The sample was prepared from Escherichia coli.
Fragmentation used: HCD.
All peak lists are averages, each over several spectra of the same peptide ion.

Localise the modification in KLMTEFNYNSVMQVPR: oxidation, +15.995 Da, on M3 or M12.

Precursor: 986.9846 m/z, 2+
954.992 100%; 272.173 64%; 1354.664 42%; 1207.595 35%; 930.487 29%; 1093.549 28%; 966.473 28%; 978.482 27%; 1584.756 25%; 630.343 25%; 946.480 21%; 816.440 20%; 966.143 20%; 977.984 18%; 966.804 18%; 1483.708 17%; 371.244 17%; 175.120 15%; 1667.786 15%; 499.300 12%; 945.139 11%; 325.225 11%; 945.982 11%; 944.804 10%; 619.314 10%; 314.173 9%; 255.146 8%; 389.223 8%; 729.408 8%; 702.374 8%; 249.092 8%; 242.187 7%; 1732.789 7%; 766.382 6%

Agreement with y8 at 930.487, y10 at 1207.595 and y11 at 1354.664 is found for M3 but not for M12. The modification is on M3: KLM[+15.9949]TEFNYNSVMQVPR.

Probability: 99%
Fragment assignments: 175.120 y1 | 242.187 b2 | 249.092 M[+15.9949]T internal | 255.146 y2-NH3 | 272.173 y2 | 325.225 b3-CH4SO | 371.244 y3 | 389.223 b3 | 499.300 y4 | 619.314 b5 | 630.343 y5 | 729.408 y6 | 766.382 b6 | 816.440 y7 | 930.487 y8 | 954.992 prec-CH4SO²⁺ | 977.984 prec-H2O²⁺ | 978.482 prec-NH3²⁺ | 1093.549 y9 | 1207.595 y10 | 1354.664 y11 | 1483.708 y12 | 1584.756 y13 | 1667.786 y14-CH4SO